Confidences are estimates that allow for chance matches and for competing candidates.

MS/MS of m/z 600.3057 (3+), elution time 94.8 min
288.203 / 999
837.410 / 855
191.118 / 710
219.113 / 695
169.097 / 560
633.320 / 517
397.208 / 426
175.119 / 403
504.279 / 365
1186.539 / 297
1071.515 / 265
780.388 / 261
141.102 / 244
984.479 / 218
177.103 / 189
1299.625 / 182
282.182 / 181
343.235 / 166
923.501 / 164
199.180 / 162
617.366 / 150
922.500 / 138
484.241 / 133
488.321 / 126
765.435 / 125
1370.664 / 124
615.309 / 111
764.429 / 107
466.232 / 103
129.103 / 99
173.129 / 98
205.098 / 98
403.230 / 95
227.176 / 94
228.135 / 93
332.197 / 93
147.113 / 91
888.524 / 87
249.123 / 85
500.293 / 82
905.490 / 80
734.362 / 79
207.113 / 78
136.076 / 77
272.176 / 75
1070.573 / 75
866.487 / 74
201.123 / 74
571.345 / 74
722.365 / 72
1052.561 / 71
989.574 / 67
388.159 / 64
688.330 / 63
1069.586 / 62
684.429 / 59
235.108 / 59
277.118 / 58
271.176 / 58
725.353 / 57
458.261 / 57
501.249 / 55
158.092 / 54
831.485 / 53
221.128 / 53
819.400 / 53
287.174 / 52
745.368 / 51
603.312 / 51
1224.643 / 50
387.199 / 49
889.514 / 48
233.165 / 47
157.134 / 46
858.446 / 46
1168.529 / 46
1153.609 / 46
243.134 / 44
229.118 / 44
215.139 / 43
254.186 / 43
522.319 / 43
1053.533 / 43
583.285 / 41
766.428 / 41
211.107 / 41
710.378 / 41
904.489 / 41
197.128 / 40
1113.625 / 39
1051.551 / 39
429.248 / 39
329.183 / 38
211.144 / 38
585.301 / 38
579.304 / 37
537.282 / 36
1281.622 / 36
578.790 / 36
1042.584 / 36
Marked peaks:
141.102  internal PA-CO
158.092  y1-NH3
169.097  internal PA
175.119  y1
177.103  internal FG-CO
191.118  a2
201.123  internal ID-CO
205.098  internal FG
207.113  internal SF-CO
211.144  internal IP
219.113  b2
229.118  internal ID
235.108  internal SF
249.123  internal FE-CO
271.176  y2-NH3
277.118  internal FE
282.182  internal IPA
288.203  y2
332.197  b3
397.208  internal PAID
403.230  y3
429.248  b4
484.241  internal PAIDS
504.279  y4
615.309  y5-H2O
633.320  y5
725.353  y13-H2O++
734.362  y13++
780.388  y6
819.400  y7-H2O
837.410  y7
984.479  y8
1071.515  y9
1168.529  y10-H2O
1186.539  y10
1281.622  y11-H2O
1299.625  y11
1370.664  y12
Candidate sequences:
* AFIPAIDSFGFETDLR, 0.99
Calculated mass: 1797.8938 Da
Mass error: +0.8 ppm
Bond coverage: 14 of 15
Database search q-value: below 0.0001
Protein: 116 kDa U5 small nuclear ribonucleoprotein component (EFTUD2, Q15029)
Residues: 873-888
Organism: Homo sapiens

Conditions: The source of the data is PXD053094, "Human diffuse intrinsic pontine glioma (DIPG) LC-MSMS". Species sampled: Homo sapiens. Experimental condition: material: anti-Flag immunoprecipitate from whole-cell lysate; extract: Flag affinity pull-down, SDS-PAGE gel bands. Digested with trypsin. Instrument used: Q Exactive HF. Fragmentation used: HCD.